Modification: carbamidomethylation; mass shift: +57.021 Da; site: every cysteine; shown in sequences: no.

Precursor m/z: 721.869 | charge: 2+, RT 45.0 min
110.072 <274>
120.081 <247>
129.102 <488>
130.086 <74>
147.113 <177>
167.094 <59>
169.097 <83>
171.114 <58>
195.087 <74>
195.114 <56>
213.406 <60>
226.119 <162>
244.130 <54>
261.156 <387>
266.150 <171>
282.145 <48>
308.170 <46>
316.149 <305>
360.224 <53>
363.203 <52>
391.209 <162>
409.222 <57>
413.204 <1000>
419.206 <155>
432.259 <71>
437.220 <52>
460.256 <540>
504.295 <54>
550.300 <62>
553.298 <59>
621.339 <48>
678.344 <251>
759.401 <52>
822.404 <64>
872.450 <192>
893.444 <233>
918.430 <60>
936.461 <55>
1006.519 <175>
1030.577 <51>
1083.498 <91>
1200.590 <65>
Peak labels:
  147.113 y1
  261.156 y2
  360.224 y3
  822.404 y7
  893.444 y8
  1006.519 y9
  1200.590 y11
  437.220 b4
  550.300 b5
  621.339 b6
  936.461 b9
  1083.498 b10
  129.102 y1-18
  130.086 y1-17
  244.130 y2-17
  282.145 b3-18
  419.206 b4-18
  918.430 b9-18
  409.222 a4
  110.072 imm. H
  120.081 imm. F
Peptide call: ELGHLAADEFVNK (0.99)
PTMs: none; Formula: C64H99N17O21; Explained intensity: 45%; Bonds covered: 8 of 12; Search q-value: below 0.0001; Neutral mass: 1441.723 Da

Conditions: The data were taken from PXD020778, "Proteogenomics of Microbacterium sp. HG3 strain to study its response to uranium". The sample is from Microbacterium sp. The study examines the proteome of Microbacterium sp. HG3 exposed to 10 µM uranyl nitrate compared with unexposed control cultures. Samples were taken 30 min, 4 h and 24 h after exposure, and spectra were searched against a protein database derived from the strain's complete genome. The sample: strain: HG3. Protease used: trypsin. Spectra from Q Exactive HF.